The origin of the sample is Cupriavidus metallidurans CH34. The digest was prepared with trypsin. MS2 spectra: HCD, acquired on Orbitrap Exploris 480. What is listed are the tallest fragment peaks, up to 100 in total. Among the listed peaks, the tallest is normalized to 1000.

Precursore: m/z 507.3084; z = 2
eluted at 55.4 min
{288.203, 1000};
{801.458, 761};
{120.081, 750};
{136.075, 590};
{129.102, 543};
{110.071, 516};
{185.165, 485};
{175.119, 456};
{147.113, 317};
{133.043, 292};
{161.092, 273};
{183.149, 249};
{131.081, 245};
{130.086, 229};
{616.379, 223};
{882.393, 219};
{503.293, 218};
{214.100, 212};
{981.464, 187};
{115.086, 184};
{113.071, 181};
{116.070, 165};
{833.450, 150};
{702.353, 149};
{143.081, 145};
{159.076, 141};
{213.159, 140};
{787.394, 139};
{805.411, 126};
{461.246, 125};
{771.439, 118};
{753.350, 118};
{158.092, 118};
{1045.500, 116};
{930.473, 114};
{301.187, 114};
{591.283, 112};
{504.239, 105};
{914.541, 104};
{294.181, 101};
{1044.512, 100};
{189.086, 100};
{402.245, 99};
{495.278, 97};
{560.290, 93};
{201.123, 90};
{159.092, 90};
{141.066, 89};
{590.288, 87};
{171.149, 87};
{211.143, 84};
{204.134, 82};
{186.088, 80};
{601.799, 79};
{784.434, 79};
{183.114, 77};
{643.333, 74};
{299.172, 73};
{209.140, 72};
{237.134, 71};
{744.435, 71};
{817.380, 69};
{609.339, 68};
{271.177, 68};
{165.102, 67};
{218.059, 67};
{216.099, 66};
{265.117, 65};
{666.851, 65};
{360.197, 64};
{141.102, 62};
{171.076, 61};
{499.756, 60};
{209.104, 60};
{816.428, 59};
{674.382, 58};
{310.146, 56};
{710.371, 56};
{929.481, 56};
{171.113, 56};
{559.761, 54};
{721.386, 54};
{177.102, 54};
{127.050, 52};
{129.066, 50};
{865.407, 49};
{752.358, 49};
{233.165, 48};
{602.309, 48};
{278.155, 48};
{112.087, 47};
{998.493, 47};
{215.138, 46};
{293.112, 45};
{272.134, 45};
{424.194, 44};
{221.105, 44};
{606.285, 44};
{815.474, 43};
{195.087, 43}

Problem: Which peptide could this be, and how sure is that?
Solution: VLGQLTGAVR (prob. 99%)

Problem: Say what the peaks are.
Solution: [(801.458, "y8"), (185.165, "a2"), (175.119, "y1"), (616.379, "y6"), (503.293, "y5"), (213.159, "b2"), (158.092, "y1-NH3"), (914.541, "y9"), (402.245, "y4"), (784.434, "y8-NH3"), (744.435, "y7"), (112.087, "imm R-NH3")]

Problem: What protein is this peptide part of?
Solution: Tyrosine aminotransferase, tyrosine-repressible, PLP-dependent (tyrB, Q1LDI7), residues 271 to 280.